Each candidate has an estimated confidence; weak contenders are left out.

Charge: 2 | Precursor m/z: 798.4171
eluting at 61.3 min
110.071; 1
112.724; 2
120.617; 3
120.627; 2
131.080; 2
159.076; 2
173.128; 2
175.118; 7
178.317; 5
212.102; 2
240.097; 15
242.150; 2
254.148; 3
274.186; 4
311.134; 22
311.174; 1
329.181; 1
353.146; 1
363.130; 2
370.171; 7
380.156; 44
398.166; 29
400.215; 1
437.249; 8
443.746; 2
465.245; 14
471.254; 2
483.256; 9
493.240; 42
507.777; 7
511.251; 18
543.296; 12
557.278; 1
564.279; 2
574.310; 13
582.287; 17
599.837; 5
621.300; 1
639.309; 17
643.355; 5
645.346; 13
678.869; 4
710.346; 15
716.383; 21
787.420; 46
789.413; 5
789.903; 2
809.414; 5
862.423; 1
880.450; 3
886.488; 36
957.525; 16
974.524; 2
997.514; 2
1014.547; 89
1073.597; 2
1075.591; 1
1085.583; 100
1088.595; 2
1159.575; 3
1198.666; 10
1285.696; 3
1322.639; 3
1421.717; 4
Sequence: (-17.03)-QQASIAGAVAAAHYVR
Match probability: 99%
Formula: C70H110N22O21 | Calculated monoisotopic mass: 1594.8216 Da | Precursor mass error: -1.2 ppm | Intensity explained: 94% | Neutral mass: 1594.820 Da | Order not fixed by the main ion series: Q1-Q2
Fragment matches:
110.071; 1 (imm H)
112.724; 2 (none)
120.617; 3 (none)
120.627; 2 (none)
131.080; 2 (int AS-CO)
159.076; 2 (int AS)
173.128; 2 (none)
175.118; 7 (y1+)
178.317; 5 (none)
212.102; 2 (a2+)
240.097; 15 (b2+)
242.150; 2 (int IAG)
254.148; 3 (none)
274.186; 4 (y2+)
311.134; 22 (b3+)
311.174; 1 (none)
329.181; 1 (int SIAG)
353.146; 1 (none)
363.130; 2 (none)
370.171; 7 (a4+)
380.156; 44 (b4-H2O+)
398.166; 29 (b4+)
400.215; 1 (int QASI)
437.249; 8 (y3+)
443.746; 2 (y8++)
465.245; 14 (none)
471.254; 2 (none)
483.256; 9 (a5+)
493.240; 42 (b5-H2O+)
507.777; 7 (y10++)
511.251; 18 (b5+)
543.296; 12 (y11++)
557.278; 1 (y4-NH3+)
564.279; 2 (b6-H2O+)
574.310; 13 (y4+)
582.287; 17 (b6+)
599.837; 5 (y12++)
621.300; 1 (b7-H2O+)
639.309; 17 (b7+)
643.355; 5 (y13++)
645.346; 13 (y5+)
678.869; 4 (y14++)
710.346; 15 (b8+)
716.383; 21 (y6+)
787.420; 46 (y7+)
789.413; 5 (prec-H2O++)
789.903; 2 (prec-NH3++)
809.414; 5 (b9+)
862.423; 1 (none)
880.450; 3 (b10+)
886.488; 36 (y8+)
957.525; 16 (y9+)
974.524; 2 (none)
997.514; 2 (y10-NH3+)
1014.547; 89 (y10+)
1073.597; 2 (none)
1075.591; 1 (none)
1085.583; 100 (y11+)
1088.595; 2 (none)
1159.575; 3 (b13+)
1198.666; 10 (y12+)
1285.696; 3 (y13+)
1322.639; 3 (b14+)
1421.717; 4 (b15+)

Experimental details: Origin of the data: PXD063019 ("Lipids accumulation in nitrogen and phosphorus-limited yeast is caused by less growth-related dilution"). The study covers Yarrowia lipolytica and Rhodotorula toruloides. The proteins were cleaved with trypsin. For these spectra the fragmentation method was HCD.